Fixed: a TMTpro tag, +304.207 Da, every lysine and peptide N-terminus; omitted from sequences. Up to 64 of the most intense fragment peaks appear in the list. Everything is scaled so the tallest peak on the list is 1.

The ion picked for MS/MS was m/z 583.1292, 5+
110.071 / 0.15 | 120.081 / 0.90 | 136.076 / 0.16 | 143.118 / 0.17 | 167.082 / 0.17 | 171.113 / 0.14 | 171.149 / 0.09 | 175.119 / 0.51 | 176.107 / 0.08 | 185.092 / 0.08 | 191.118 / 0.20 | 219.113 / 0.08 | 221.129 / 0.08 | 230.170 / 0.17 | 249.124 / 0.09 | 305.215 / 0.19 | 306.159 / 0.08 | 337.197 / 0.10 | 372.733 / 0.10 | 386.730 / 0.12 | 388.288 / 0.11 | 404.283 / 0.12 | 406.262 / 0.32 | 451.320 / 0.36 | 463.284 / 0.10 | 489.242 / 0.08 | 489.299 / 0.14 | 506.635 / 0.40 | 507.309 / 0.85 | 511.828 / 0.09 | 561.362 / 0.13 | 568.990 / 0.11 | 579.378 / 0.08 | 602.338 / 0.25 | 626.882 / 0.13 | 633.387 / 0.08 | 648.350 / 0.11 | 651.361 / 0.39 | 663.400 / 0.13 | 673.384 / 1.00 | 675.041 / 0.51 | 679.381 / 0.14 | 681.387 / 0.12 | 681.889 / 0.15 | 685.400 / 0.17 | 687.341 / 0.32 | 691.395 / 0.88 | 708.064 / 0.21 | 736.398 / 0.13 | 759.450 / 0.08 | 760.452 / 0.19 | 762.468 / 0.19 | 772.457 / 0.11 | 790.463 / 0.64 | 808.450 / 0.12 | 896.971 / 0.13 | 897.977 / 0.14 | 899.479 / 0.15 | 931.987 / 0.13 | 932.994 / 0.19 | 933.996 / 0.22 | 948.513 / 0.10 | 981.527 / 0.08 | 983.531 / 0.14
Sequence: TTPSVVAFTADGERLVGMPAKR
Posterior probability: 90%
Competing matches: none close
Modified residues: only the fixed ones; Chemical formula: C116[13C]14H217N31[15N]4O37S; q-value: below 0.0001; From protein: Stress-70 protein, mitochondrial (HSPA9, P38646); Organism: Homo sapiens; Neutral mass: 2910.610 Da; Residues the ladder does not order: P3-S4, T9-D11, G12-K21
Fragment assignments:
immonium F	120.08
int VA-CO	143.12
int PS-H2O	167.08
int VA	171.11
y1	175.12
int PS	185.09
int AF-CO	191.12
int AF	219.11
int FT-CO	221.13
int FT	249.12
cleaved tag	305.22
b1	406.26
b2-H2O	489.30
y11^3	506.64
b2	507.31
y14^3	602.34
y15^3	651.36
a4	663.40
b4-H2O	673.38
y16^3	675.04
b4	691.40
y17^3	708.06
y11^2	759.45
a5	762.47
b5-H2O	772.46
b5	790.46
y12-NH3^2	808.45

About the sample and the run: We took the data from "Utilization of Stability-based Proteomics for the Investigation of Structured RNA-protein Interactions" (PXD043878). The origin of the sample is Homo sapiens. Sample details: strain: LNCaP; material: nuclear lysate. The digesting enzyme was trypsin. Mass spectrometer Orbitrap Exploris 480, fragmentation HCD.